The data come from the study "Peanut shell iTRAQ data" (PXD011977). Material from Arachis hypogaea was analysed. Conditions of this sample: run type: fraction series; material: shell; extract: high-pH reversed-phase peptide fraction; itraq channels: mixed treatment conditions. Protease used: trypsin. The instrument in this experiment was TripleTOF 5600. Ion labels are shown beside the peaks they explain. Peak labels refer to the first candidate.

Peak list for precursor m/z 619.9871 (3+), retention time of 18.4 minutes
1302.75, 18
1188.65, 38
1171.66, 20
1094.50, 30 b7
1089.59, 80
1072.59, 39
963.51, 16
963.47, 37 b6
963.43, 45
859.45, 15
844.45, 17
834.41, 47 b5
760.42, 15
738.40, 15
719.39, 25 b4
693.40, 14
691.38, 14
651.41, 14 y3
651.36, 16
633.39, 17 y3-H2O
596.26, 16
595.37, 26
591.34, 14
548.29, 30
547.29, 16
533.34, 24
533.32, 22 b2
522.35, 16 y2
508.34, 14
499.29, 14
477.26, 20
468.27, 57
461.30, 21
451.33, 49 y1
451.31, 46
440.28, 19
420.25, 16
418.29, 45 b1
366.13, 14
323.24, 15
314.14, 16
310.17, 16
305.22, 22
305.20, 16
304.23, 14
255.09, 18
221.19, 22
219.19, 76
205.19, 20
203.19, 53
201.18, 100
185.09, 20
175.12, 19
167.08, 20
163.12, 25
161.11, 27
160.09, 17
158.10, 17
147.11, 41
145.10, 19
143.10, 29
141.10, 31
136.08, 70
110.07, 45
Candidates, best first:
1) (itraq8)-IN(deam)GEDEMLEAK(itraq8), 99%
Modified residues: an iTRAQ 8-plex tag on the N-terminus, deamidation on N2 and an iTRAQ 8-plex tag on K11
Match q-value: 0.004
Measured neutral mass: 1856.939 Da